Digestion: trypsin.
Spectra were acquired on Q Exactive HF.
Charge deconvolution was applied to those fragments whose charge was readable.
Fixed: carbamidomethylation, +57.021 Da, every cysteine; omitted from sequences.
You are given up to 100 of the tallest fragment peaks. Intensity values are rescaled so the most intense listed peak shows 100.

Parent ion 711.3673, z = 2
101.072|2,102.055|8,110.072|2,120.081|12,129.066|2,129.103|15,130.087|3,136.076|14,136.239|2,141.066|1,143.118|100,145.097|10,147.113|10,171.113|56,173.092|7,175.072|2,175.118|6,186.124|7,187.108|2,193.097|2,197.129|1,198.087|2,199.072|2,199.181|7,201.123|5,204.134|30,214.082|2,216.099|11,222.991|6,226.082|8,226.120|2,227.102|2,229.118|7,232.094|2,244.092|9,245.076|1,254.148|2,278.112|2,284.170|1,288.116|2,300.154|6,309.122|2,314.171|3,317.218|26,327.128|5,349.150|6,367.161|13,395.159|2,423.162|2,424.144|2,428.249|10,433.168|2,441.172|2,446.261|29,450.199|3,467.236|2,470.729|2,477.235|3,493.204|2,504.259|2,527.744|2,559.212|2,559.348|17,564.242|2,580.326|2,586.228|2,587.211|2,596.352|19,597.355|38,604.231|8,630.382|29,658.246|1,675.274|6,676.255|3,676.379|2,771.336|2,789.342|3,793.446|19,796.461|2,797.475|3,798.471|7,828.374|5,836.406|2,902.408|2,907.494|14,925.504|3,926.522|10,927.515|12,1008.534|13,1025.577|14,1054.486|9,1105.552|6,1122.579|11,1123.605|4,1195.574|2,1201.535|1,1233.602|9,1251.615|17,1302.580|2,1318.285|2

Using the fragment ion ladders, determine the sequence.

Precursor: m/z 711.3673; charge: 2+; neutral mass: 1420.720 Da.

y-ion ladder, read starting at the C-terminus, from H2O plus a proton (19.018):
y1 147.113: +128.095 = K
y2 204.134: +57.021 = G
y3 317.218: +113.084 = L/I
y4 446.261: +129.043 = E
y5 559.348: +113.087 = L/I
y6 630.382: +71.034 = A
y7 793.446: +163.064 = Y
y8 907.494: +114.048 = N
y9 1008.534: +101.040 = T
y10 1122.579: +114.045 = N
y11 1251.615: +129.036 = E
Intact peptide (MH+) less the final y ion: 170.11 = a mass that would fit A + V, or G + L/I

b ions read from the N-terminal end; the starting point is a proton (1.007):
b2 171.113: +170.106 = a mass that would fit A + V, or G + L/I
b3 300.154: +129.041 = E

Result: <170.106>ENTNYALELGK, incomplete where a mass is shown. Leu and Ile weigh the same, so both are written L.

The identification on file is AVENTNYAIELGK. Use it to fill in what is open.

The gap of 170.106 is AV, calculated 170.106.
Whole peptide: calculated 1420.720 Da, measured 1420.720.

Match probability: 99%
Ion assignments:
143.118: a2+
171.113: b2+
204.134: y2+
630.382: y6+
446.261: y4+
317.218: y3+
793.446: y7+
1251.615: y11+
559.348: y5+
129.103: y1-H2O+
907.494: y8+
136.076: immonium Y
1008.534: y9+
1122.579: y10+
216.099: int(NT)
147.113: y1+
428.249: y4-H2O+
1233.602: y11-H2O+
244.092: int(EN)
102.055: immonium E
226.082: int(EN-H2O)
186.124: y2-H2O+
229.118: int(VE)
300.154: b3+
349.150: int(NYA)
1105.552: y10-NH3+
201.123: int(VE-CO)
477.235: int(YAIE)
314.171: int(AIE)
450.199: int(TNYA)
130.087: y1-NH3+
198.087: int(NT-H2O)
278.112: int(NY)
493.204: int(NTNY)
187.108: y2-NH3+